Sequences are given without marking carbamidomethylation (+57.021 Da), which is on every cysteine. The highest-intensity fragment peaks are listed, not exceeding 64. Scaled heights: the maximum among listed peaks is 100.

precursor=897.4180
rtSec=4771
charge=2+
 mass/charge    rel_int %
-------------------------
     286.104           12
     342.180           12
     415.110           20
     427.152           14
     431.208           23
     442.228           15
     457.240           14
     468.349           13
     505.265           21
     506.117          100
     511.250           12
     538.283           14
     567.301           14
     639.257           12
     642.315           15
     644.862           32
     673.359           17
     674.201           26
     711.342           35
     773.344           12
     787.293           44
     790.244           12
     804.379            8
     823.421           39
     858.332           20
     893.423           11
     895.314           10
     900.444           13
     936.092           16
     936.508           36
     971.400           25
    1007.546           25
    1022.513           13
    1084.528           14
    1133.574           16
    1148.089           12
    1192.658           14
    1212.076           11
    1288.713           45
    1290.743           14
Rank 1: N[Deamidated]DCDPALALLGDYIDK, probability 0.85; alternatively none of these, probability 0.15
PTMs: deamidation on N1
Intensity explained: 49%
Backbone bonds with an ion: 6 of 15
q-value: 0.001
Protein's organism: Arabidopsis thaliana
Neutral mass: 1792.821 Da
Marked peaks:
- 506.117: b(4)
- 538.283: y(4)
- 644.862: y(12)++
- 674.201: b(6)
- 787.293: b(7)
- 823.421: y(7)
- 858.332: b(8)
- 936.508: y(8)
- 971.400: b(9)
- 1007.546: y(9)
- 1288.713: y(12)

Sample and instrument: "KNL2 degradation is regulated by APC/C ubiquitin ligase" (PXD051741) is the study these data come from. The biological material was derived from Arabidopsis thaliana. Experimental condition: extract: IgG bead affinity purification, in-gel tryptic digest. The enzyme used for digestion was trypsin. Measurements were performed with maXis as the instrument.